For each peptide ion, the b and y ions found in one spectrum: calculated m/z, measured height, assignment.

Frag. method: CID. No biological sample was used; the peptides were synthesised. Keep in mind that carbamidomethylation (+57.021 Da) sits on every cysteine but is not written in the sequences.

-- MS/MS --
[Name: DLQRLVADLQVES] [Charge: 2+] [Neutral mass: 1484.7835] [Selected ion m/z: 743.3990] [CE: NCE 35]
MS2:
229.118	4 b_2
235.092	4 y_2
334.161	10 y_3
357.177	6 b_3
456.251	2 b_8++
462.219	25 y_4
512.793	5 b_9++
513.278	5 b_4
565.314	2 y_10++
575.304	19 y_5
576.822	18 b_10++
626.362	70 b_5
629.344	9 y_11++
685.886	51 y_12++
690.330	100 y_6
725.430	100 b_6
761.368	31 y_7
796.468	39 b_7
860.436	6 y_8
911.495	38 b_8
973.520	4 y_9
1024.579	67 b_9
1129.621	3 y_10
1152.637	40 b_10
1251.706	32 b_11
1257.680	4 y_11

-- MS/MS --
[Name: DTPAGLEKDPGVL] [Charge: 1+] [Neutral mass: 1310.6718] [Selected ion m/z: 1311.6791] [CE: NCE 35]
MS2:
555.277	3 b_6
628.366	7 y_6
684.320	5 b_7
757.409	4 y_7
812.415	21 b_8
870.493	1 y_8
927.515	100 y_9
998.552	1 y_10
1024.495	1 b_10
1081.516	3 b_11
1095.604	21 y_11
1180.584	53 b_12
1196.652	43 y_12

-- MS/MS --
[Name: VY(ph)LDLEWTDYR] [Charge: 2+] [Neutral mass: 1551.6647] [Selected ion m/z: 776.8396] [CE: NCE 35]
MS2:
338.182	23 y_2
343.105	28 b_2
435.193	9 y_6++
453.209	14 y_3
456.189	20 b_3
491.735	2 y_7++
549.249	3 y_8++
554.257	49 y_4
571.216	25 b_4
605.791	5 y_9++
684.300	30 b_5
727.305	15 y_10++
740.336	100 y_5
813.343	42 b_6
869.379	49 y_6
982.463	22 y_7
999.422	19 b_7
1097.490	26 y_8
1100.470	8 b_8
1210.574	34 y_9
1215.497	13 b_9
1378.560	8 b_10

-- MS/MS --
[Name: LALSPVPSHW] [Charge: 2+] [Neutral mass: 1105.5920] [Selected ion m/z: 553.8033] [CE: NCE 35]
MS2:
185.128	12 b_2
298.213	13 b_3
313.158	1 y_5++
361.685	28 y_6++
385.245	42 b_4
405.201	4 y_7++
429.188	1 y_3
451.758	2 b_9++
461.743	21 y_8++
482.297	3 b_5
497.261	3 y_9++
526.241	48 y_4
581.366	23 b_6
625.309	3 y_5
722.362	100 y_6
809.394	41 y_7
902.509	2 b_9
922.478	21 y_8
993.515	2 y_9

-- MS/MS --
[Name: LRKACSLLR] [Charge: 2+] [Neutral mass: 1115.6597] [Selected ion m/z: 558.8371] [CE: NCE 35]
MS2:
175.119	30 y_1
270.192	17 b_2
288.203	4 y_2
398.287	9 b_3
401.287	11 y_3
415.239	11 b_7++
424.245	20 y_7++
469.325	7 b_4
471.781	15 b_8++
488.319	9 y_4
502.295	28 y_8++
629.355	4 b_5
648.350	15 y_5
716.387	2 b_6
719.387	46 y_6
829.471	22 b_7
847.482	100 y_7
942.555	67 b_8

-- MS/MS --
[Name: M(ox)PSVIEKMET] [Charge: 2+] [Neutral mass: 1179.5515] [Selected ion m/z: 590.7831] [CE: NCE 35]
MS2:
245.095	19 b_2
249.108	3 y_2
332.127	5 b_3
375.689	3 y_6++
380.149	5 y_3
401.212	27 b_7++
431.196	11 b_4
466.733	5 b_8++
508.244	16 y_4
517.265	19 y_9++
531.254	100 b_9++
544.280	14 b_5
637.286	19 y_5
673.323	9 b_6
750.370	42 y_6
801.417	8 b_7
849.439	14 y_7
932.458	14 b_8
936.471	22 y_8
1033.523	3 y_9
1061.501	9 b_9